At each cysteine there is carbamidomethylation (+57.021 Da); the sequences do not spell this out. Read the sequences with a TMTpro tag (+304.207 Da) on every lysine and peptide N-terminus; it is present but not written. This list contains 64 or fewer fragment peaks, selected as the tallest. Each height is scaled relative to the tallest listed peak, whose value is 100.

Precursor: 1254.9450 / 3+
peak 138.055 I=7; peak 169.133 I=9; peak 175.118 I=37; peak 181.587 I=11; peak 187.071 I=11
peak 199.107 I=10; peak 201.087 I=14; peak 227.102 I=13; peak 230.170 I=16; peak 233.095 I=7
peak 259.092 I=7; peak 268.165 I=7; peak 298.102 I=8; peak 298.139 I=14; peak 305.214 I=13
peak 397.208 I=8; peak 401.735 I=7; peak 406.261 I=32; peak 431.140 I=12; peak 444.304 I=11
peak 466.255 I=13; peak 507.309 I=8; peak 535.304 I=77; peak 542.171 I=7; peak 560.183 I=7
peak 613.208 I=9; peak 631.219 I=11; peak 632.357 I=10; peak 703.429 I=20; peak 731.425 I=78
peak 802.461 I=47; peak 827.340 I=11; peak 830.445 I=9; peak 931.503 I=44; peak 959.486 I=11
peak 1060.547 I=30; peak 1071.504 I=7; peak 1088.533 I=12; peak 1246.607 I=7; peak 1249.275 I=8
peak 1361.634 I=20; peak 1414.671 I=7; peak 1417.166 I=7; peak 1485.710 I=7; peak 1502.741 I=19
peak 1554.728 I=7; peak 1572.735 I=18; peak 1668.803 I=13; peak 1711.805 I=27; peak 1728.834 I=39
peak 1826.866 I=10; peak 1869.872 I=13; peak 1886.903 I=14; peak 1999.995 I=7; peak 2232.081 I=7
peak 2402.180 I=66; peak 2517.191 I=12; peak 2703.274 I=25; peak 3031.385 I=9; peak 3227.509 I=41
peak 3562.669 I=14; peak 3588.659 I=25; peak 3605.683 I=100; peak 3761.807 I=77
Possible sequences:
- TEPVAEEGEDAVTMLSAPEALTEEEQEELRR: 99%
Formula: C151[13C]7H257N39[15N]2O62S | Calculated mass: 3761.8114 Da | Intensity explained: 65% | Cleavages seen: 19 of 30 | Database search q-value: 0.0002 | From protein: Tumor protein D52 (Tpd52, Q62393) | Protein positions: 50-80
Ions assigned: 731.43: b4; 535.30: b2; 2402.18: y21; 802.46: b5; 931.50: b6; 1728.83: y14; 175.12: y1; 406.26: b1; 1060.55: b7; 1711.81: y14-NH3; 2703.27: y24; 703.43: a4; 1361.63: b10; 1502.74: y12; 1886.90: y16; 201.09: internal-AE; 298.14: internal-APE; 305.21: whole tag; 1869.87: y16-NH3; 227.10: internal-EP; 1088.53: y8; 431.14: internal-EGED; 2517.19: y22; 959.49: y7; 187.07: internal-EG; 444.30: y3; 632.36: b3; 199.11: internal-EP-CO; 830.45: y6; 397.21: internal-EPVA; 1249.28: parent-NH3+++; 507.31: a2; 1071.50: y8-NH3; 1414.67: b11-H2O; 268.17: internal-PVA; 2000.00: y17; 259.09: internal-EE; 1485.71: y12-NH3; 2232.08: y19; 1246.61: b9; 233.10: internal-TM

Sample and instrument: Taxonomy: Mus musculus. enzyme=trypsin. Note that the instrument was Orbitrap Fusion Lumos.